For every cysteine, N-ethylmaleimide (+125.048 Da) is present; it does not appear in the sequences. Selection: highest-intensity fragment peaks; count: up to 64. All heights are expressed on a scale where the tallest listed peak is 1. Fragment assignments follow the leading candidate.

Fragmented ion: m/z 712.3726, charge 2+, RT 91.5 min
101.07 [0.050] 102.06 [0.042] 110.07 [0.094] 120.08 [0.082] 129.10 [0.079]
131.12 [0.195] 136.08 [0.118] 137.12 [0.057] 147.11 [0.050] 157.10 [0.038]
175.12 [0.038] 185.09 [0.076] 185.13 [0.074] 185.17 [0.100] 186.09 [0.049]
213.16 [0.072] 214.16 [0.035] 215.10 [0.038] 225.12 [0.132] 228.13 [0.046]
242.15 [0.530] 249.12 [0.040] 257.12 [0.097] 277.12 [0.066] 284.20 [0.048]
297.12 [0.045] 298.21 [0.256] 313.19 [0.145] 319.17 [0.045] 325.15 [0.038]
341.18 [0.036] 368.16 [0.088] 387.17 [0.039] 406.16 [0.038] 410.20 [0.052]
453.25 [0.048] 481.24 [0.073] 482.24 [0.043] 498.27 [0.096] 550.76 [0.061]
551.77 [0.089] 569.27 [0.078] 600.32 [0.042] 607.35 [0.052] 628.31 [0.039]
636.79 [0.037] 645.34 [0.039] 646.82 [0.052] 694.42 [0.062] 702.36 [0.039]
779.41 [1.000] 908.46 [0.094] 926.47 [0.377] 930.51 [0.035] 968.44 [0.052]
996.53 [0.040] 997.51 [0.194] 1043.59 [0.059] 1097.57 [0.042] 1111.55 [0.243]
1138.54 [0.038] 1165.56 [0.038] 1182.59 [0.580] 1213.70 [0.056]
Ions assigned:
m/z 175.12: y1 +R
m/z 319.17: y3 +SG
m/z 482.24: y4 +Y
m/z 569.27: y5 +S
m/z 779.41: y7 +PL
m/z 926.47: y8 +F
m/z 997.51: y9 +A
m/z 1111.55: y10 +N
m/z 1182.59: y11 +A
m/z 242.15: b2 +LQ
m/z 313.19: b3 +A
m/z 498.27: b5 +NA
m/z 645.34: b6 +F
m/z 908.46: y8-H2O
m/z 1165.56: y11-NH3
m/z 646.82: y12-H2O^2+
m/z 225.12: b2-NH3
m/z 410.20: b4-NH3
m/z 481.24: b5-NH3
m/z 628.31: b6-NH3
m/z 214.16: a2
m/z 186.09: int AN
m/z 257.12: int ANA
m/z 101.07: imm(Q)
m/z 120.08: imm(F)
m/z 136.08: imm(Y)
Call: LQANAFPLSYSGR
P(correct): 99%
PTMs: none
Precursor error: +3.6 ppm
Share of listed intensity explained: 64%
Bonds covered: 9 of 12
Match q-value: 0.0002
From protein: phosphatidylinositol-3,5-bisphosphate 3-phosphatase (mtm, Q9VMI9)
Location: 153-165
Taxon: Drosophila melanogaster
Neutral mass: 1422.731 Da
Stretches of unproven order: L1-Q2, P7-L8, S11-G12

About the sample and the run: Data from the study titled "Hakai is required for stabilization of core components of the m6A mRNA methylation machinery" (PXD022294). In terms of species, the sample is from Drosophila melanogaster. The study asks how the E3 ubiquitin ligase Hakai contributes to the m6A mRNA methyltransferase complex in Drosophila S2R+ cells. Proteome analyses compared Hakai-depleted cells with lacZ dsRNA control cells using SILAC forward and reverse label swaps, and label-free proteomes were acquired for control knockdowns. Experimental condition: strain: S2R+; material: cells; silac mix: Hakai knockdown (heavy) vs lacZ control knockdown (light), forward. Digest: trypsin. Acquisition details: instrument Q Exactive Plus, fragmentation HCD.